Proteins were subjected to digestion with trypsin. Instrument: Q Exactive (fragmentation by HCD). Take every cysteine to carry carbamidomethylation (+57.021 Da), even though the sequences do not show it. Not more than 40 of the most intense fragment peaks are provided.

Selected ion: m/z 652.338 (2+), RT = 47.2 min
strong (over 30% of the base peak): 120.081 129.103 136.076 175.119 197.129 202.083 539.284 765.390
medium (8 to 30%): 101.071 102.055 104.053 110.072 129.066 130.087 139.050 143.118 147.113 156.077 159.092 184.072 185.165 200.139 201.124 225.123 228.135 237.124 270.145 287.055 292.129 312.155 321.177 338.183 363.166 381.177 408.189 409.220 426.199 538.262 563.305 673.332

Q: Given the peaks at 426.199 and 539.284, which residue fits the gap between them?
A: Observed difference: 113.085. Matching residue: leucine or isoleucine (L/I). Residue mass: 113.084.

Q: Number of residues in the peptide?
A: The peptide has 11 residues.

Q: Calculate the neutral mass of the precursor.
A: 1302.661 Da; that is (m/z − 1.00728) times 2.

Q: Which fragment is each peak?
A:
* 175.119 = y_1 +R
* 338.183 = y_2 +Y
* 409.220 = y_3 +A
* 538.262 = y_4 +E
* 765.390 = y_6 +LN
* 225.123 = b_2 +[Gln->pyro-Glu]-QI
* 312.155 = b_3 +S
* 426.199 = b_4 +N
* 539.284 = b_5 +L
* 408.189 = b_4-H2O
* 197.129 = a_2
* 184.072 = internal SN-H2O
* 200.139 = internal NL-CO
* 201.124 = internal IS
* 202.083 = internal SN
* 228.135 = internal NL
* 101.071 = immonium Q
* 102.055 = immonium E
* 136.076 = immonium Y

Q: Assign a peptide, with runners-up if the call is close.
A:
1) [Gln->pyro-Glu]-QISNLLNEAYR | 99%

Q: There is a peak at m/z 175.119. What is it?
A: The ion at m/z 175.119 is y_1, corresponding to the last residue (R), charge 1+.

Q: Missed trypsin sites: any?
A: Missed sites: 0.

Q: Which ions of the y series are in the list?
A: y1, y2, y3, y4 and y6.

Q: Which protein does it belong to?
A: DNA-directed RNA polymerase subunit beta' (rpoC, A0A191W0Z3), residues 600 to 610.